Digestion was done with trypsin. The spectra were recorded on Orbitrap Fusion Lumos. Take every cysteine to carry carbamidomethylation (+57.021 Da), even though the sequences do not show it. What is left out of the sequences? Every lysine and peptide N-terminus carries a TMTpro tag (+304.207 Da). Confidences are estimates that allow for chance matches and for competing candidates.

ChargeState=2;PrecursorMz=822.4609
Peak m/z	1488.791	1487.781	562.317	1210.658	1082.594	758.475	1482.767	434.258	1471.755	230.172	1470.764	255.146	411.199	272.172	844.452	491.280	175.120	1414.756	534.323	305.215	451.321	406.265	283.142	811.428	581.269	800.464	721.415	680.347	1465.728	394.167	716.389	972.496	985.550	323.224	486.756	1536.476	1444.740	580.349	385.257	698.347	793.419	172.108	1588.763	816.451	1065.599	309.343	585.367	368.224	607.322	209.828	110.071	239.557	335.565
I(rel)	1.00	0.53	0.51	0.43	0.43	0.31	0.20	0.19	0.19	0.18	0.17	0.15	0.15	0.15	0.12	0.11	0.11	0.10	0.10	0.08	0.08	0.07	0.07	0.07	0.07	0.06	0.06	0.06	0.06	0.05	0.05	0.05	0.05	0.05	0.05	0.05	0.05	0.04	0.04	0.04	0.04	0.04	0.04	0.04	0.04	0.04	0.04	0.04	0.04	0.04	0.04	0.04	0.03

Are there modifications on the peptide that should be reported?
No, nothing to report.

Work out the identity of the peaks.
- 175.120: y1
- 255.146: y2-NH3
- 272.172: y2
- 283.142: int. PGQ
- 305.215: intact tag
- 385.257: y3
- 406.265: a1
- 411.199: int. PGQQ
- 434.258: b1
- 491.280: b2
- 534.323: a3
- 562.317: b3
- 585.367: y5
- 716.389: b5
- 800.464: y7
- 816.451: a6
- 844.452: b6
- 985.550: y9
- 1082.594: y10
- 1210.658: y12

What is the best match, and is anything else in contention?
EGAPGQQSTVLPR
How sure: 99%

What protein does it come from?
MAP7 domain-containing protein 2 (Map7d2, A2AG50), residues 386 to 398.

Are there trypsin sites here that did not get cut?
It has none.

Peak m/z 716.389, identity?
m/z 716.389 is identified as b5, representing the first 5 residues (EGAPG), charge 1+.

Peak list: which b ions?
b1, b2, b3, b5 and b6.